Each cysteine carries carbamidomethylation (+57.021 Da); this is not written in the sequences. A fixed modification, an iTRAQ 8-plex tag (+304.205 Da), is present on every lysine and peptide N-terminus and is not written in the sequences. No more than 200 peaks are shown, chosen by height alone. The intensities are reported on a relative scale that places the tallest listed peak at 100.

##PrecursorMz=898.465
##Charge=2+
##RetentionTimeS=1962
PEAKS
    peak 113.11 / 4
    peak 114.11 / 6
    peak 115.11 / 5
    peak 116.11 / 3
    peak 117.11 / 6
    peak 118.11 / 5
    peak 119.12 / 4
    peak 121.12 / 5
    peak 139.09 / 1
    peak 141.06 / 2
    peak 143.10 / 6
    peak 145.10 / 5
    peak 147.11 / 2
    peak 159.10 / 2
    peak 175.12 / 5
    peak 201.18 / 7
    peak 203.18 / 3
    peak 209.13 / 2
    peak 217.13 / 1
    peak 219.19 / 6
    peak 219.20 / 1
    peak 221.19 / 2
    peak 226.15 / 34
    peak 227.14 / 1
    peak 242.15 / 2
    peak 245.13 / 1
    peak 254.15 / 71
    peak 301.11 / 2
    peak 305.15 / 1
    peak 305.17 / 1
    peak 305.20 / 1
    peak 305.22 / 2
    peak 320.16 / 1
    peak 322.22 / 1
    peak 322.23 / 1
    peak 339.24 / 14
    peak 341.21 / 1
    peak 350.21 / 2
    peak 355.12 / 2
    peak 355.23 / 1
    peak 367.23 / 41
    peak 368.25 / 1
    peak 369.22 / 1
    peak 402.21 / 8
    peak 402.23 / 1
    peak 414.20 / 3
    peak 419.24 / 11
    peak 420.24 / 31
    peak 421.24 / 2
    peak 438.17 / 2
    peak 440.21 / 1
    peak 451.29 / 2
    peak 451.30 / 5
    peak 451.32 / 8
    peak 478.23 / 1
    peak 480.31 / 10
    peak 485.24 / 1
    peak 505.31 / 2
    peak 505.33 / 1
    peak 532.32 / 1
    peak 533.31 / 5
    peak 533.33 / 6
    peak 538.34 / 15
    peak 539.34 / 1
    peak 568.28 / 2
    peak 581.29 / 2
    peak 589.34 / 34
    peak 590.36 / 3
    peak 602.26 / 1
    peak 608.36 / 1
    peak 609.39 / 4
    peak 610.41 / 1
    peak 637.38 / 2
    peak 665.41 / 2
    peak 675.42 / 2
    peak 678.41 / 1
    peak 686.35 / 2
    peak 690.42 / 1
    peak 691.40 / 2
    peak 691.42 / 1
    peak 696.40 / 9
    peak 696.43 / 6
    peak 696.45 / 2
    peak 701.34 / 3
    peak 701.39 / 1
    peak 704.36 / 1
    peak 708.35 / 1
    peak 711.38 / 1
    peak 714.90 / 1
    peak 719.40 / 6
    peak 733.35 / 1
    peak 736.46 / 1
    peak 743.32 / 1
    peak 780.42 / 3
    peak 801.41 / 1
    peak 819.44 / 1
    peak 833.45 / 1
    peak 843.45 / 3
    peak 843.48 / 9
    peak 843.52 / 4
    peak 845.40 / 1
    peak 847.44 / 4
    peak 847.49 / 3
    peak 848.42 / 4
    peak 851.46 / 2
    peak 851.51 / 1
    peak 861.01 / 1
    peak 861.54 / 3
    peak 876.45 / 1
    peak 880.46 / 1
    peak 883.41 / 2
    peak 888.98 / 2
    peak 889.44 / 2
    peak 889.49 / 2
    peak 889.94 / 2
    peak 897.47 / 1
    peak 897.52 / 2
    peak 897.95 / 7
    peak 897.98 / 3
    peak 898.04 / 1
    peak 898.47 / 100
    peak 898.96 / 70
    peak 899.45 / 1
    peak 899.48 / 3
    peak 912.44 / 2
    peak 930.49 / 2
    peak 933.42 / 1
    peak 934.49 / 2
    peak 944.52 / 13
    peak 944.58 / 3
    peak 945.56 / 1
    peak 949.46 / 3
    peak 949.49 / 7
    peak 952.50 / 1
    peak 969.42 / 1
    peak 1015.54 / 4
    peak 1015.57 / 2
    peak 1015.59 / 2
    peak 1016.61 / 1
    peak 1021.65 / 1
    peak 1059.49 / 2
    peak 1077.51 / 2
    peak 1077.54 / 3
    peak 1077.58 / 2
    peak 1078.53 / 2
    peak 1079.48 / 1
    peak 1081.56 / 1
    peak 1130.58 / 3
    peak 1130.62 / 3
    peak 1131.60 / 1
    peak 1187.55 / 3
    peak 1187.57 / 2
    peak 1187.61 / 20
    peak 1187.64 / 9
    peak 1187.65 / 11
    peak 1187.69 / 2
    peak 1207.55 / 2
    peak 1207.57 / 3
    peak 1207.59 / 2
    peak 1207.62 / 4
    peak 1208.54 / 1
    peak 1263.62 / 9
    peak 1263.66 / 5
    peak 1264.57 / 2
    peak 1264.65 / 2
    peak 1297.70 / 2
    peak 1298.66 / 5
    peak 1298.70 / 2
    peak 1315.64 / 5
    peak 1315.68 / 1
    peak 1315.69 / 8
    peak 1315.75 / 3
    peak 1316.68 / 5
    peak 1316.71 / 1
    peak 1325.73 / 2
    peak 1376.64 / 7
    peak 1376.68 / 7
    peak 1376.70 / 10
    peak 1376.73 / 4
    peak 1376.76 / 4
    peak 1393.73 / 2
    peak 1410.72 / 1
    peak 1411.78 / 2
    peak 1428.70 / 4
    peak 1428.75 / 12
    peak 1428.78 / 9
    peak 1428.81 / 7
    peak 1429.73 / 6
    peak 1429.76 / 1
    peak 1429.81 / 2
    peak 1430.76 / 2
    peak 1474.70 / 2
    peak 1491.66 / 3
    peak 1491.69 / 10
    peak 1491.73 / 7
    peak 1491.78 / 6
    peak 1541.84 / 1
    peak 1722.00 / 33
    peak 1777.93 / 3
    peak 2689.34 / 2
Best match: DLWQTGSDGIPFR
Posterior probability: 99%
Modified residues: only the fixed ones; Monoisotopic mass: 1794.9208 Da; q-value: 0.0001; Observed mass: 1794.915 Da
Explained peaks:
y1 175.12
y3 419.24
y4 532.32
y5 589.34
y6 704.36
y8 848.42
y9 949.49
y10 1077.54
y11 1263.62
y12 1376.70
b1 420.24
b2 533.33
b3 719.40
b8 1207.59
y3-NH3 402.21
y6-H2O 686.35
b3-H2O 701.39
b5-H2O 930.49
a2 505.33
a3 691.40
precursor-NH3²⁺ 889.94
precursor²⁺ 898.47
reporter ion 113.11
reporter ion 114.11
reporter ion 115.11
reporter ion 116.11
reporter ion 117.11
reporter ion 118.11
reporter ion 119.12
reporter ion 121.12
b1 13C 421.24
precursor²⁺ 13C 898.96

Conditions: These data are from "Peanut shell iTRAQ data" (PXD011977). Sample origin: Arachis hypogaea. Sample conditions: run type: fraction series; material: shell; extract: high-pH reversed-phase peptide fraction; itraq channels: mixed treatment conditions. Digestion protease: trypsin. Data were collected on TripleTOF 5600.